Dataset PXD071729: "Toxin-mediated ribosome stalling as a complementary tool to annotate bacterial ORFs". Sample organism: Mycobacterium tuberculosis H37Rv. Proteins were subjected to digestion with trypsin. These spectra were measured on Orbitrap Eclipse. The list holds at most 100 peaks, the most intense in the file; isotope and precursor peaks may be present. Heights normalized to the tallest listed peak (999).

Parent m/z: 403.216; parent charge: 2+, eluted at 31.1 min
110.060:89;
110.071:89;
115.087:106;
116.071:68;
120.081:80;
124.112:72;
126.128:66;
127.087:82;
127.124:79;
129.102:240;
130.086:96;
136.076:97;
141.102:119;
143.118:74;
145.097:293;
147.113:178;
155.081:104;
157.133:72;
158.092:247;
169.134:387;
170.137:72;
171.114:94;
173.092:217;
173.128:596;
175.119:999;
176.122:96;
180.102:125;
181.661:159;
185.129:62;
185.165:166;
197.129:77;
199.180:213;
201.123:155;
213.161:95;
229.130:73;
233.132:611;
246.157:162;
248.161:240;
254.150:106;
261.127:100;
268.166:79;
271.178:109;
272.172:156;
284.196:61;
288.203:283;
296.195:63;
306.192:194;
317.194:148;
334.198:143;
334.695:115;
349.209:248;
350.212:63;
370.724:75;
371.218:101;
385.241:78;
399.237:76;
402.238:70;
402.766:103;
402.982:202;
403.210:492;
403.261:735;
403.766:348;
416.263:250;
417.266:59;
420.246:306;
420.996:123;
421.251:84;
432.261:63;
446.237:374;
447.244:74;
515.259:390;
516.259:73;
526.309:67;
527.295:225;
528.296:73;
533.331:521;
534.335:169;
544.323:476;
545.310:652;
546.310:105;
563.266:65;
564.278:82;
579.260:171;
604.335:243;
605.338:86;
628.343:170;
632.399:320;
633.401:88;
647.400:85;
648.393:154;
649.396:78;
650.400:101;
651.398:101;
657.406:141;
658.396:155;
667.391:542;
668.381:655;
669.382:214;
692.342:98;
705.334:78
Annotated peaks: 175.119 y1 +R, 246.157 y2 +A, 317.194 y3 +A, 446.237 y4 +E, 545.310 y5 +V, 658.396 y6 +L, 261.127 b2 +M(+15.99)L, 158.092 y1-NH3, 229.130 y2-NH3, 527.295 y5-H2O, 197.129 b2-CH4SO, 296.195 b3-CH4SO, 233.132 a2, 371.218 precursor-CH4SO++, 176.122 y1 isotope, 447.244 y4 isotope, 528.296 y5-H2O isotope, 546.310 y5 isotope
Candidates, best first:
1. M(+15.99)LVEAAR (fairly confident, 90%)
2. LM(+15.99)EAVAR (doubtful, 5%)
Another sequence also explains some of the peaks.
Chemical formula: C33H60N10O11S
Monoisotopic mass: 804.4164 Da
Intensity explained: 23%
Bonds covered: 6 of 6
Observed mass: 804.417 Da
Order not shown by the fragments: none
Likely co-fragmented peptide: ATVLATTK/2 at m/z 402.74, with 147.113 y1, 173.092 b2, 248.161 y2, 349.209 y3, 420.246 y4, 533.331 y5, 632.399 y6